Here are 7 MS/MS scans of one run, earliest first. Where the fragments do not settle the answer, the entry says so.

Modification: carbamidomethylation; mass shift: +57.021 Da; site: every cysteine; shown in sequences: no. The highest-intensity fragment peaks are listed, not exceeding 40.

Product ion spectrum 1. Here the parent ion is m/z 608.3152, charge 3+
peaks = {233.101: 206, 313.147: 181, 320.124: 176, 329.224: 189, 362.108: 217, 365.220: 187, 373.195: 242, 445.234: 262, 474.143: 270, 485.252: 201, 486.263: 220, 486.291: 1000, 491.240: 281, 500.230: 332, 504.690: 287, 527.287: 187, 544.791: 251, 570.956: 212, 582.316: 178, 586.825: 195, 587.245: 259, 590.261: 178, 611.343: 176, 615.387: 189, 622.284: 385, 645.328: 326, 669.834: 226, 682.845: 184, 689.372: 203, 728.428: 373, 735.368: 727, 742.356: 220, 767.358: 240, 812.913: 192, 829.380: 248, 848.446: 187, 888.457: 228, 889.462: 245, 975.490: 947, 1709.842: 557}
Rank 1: ISKDQYISCGGKPLEK (fairly high)
Calculated mass: 1821.9295 Da
Annotation:
  486.291 y4
  728.428 y7 +GGK
  888.457 y8 +C
  975.490 y9 +S
  544.791 y10++ +I
  1709.842 y15
  735.368 b6
  848.446 b7 +I
  889.462 y8 isotope

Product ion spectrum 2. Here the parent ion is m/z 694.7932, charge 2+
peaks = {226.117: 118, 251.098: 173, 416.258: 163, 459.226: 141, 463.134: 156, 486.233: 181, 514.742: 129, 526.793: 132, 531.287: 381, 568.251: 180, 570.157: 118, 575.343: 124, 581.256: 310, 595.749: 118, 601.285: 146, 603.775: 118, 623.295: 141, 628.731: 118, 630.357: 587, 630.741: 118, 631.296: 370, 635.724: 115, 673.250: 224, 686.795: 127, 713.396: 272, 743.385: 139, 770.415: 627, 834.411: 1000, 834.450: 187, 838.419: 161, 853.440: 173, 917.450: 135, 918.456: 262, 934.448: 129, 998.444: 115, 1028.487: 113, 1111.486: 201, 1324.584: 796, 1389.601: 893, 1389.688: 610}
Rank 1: YDEM[+15.9949]GM[+15.9949]VDAVAR (fairly high)
Calculated mass: 1387.5748 Da
Annotation:
  416.258 y4
  531.287 y5 +D
  630.357 y6 +V
  834.411 y8 +GM[+15.9949]
  713.396 y7-CH4SO
  770.415 y8-CH4SO
  917.450 y9-CH4SO
  251.098 a2

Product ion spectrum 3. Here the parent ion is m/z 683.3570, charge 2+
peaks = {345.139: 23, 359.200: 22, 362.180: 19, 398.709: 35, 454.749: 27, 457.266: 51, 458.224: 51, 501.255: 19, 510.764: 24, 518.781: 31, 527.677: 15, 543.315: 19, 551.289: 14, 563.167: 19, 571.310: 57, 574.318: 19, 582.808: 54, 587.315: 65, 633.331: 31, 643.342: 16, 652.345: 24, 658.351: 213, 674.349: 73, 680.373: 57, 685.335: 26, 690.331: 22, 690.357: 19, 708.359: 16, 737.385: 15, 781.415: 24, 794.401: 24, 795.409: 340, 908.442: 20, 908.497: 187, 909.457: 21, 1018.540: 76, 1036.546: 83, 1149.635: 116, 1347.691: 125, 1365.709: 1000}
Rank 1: ESLQLSYPSVSR (fairly high)
Calculated mass: 1364.6936 Da
Protein match: Serine/threonine-protein kinase WNK CCTL2 domain-containing protein (GSONMT00003192001, A0A060XJP9)
Annotation:
  708.359 y6
  795.409 y7 +S
  908.497 y8 +L
  454.749 y8++
  1036.546 y9 +Q
  518.781 y9++
  1149.635 y10 +L
  458.224 b4
  571.310 b5 +L
  658.351 b6 +S
  690.357 y6-H2O
  1018.540 y9-H2O
  543.315 a5
  674.349 precursor-H2O++
  1365.709 precursor

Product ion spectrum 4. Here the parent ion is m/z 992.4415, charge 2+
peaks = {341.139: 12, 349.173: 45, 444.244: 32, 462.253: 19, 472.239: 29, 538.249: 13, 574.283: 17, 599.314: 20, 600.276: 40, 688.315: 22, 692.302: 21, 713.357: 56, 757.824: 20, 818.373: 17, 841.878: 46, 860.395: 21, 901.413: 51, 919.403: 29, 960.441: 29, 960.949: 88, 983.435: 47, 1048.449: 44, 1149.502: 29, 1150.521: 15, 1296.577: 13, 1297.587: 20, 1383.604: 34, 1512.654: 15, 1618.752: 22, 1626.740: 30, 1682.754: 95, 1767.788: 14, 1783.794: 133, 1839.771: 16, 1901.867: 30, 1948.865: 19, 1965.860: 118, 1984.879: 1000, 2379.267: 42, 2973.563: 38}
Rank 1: AETGLESFTM[+15.9949]GMNHLSDK (medium); AETGLESFTMGM[+15.9949]NHLSDK (very low)
Positional isomers that this scan does not fully resolve.
Protein match: Cathepsin propeptide inhibitor domain-containing protein (A0A674F6M3)
Annotation for the leading candidate:
  349.173 y3 +SDK
  462.253 y4 +L
  599.314 y5 +H
  713.357 y6 +N
  901.413 y8 +GM
  1048.449 y9 +M[+15.9949]
  1149.502 y10 +T
  1296.577 y11 +F
  1383.604 y12 +S
  692.302 y12++
  1512.654 y13 +E
  1682.754 y15 +GL
  841.878 y15++
  1783.794 y16 +T
  472.239 b5
  688.315 b7 +ES
  818.373 b15++
  919.403 b17++ +SD
  444.244 y4-H2O
  1618.752 y15-CH4SO
  341.139 b4-H2O
  960.441 precursor-CH4SO++
  983.435 precursor-H2O++
  1297.587 y11 isotope

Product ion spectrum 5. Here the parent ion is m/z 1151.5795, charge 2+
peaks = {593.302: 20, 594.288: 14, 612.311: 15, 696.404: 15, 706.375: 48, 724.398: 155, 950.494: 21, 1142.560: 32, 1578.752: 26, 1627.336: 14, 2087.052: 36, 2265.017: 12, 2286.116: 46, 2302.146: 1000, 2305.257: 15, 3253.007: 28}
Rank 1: SQGPQLIPEGQLEQALM[+15.9949]YQR (low)
Annotation:
  1578.752 y13
  2087.052 y18
  724.398 b7
  950.494 b9 +PE
  593.302 b6-H2O
  594.288 b6-NH3
  706.375 b7-H2O
  696.404 a7
  1142.560 precursor-H2O++
  2302.146 precursor

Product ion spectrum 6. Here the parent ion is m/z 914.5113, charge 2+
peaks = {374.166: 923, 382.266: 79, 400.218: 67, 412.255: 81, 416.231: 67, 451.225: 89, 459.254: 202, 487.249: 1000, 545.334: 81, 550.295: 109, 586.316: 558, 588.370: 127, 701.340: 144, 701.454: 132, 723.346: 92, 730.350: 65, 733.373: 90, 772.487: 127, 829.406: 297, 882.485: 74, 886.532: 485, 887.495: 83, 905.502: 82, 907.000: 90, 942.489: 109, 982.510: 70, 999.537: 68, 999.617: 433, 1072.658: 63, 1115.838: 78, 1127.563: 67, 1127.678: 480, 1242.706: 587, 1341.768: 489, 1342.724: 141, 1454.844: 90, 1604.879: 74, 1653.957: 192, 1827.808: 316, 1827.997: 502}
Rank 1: SSQAIVDGALNALQTLVK (high)
Calculated mass: 1827.0102 Da
Annotation:
  588.370 y5
  701.454 y6 +L
  772.487 y7 +A
  886.532 y8 +N
  999.617 y9 +L
  1127.678 y11 +GA
  1242.706 y12 +D
  1341.768 y13 +V
  1454.844 y14 +I
  1653.957 y16 +QA
  374.166 b4
  487.249 b5 +I
  586.316 b6 +V
  701.340 b7 +D
  829.406 b9 +GA
  942.489 b10 +L
  1127.563 b12 +NA
  459.254 a5
  905.502 precursor-H2O++
  400.218 internal-SQAI
  412.255 internal-QAIV

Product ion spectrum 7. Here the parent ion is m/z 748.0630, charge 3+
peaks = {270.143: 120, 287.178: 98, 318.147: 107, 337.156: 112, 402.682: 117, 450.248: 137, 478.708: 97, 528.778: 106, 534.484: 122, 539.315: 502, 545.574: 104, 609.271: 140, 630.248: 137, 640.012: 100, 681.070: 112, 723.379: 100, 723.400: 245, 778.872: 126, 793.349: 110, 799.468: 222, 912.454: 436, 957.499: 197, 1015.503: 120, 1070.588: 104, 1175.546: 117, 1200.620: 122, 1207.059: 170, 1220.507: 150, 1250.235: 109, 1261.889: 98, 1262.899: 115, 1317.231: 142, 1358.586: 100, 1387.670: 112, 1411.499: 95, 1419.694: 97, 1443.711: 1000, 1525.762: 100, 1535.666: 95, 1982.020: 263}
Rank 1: IFPTAVGLPM[+15.9949]ELSFYTAAVAK (fairly high)
Calculated mass: 2241.1755 Da
Annotation:
  723.400 y7
  957.499 y9 +SF
  1070.588 y10 +L
  1443.711 y13 +PM[+15.9949]E
  1982.020 y19
  799.468 b8
  270.143 internal-PTA
  539.315 internal-PTAVGL

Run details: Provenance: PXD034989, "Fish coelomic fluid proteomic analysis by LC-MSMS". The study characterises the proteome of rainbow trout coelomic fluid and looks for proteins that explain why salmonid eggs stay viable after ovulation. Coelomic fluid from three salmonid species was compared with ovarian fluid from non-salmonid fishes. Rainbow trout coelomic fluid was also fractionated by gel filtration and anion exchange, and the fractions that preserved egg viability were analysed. Cleaved with trypsin. Measurements were performed with timsTOF Pro as the instrument.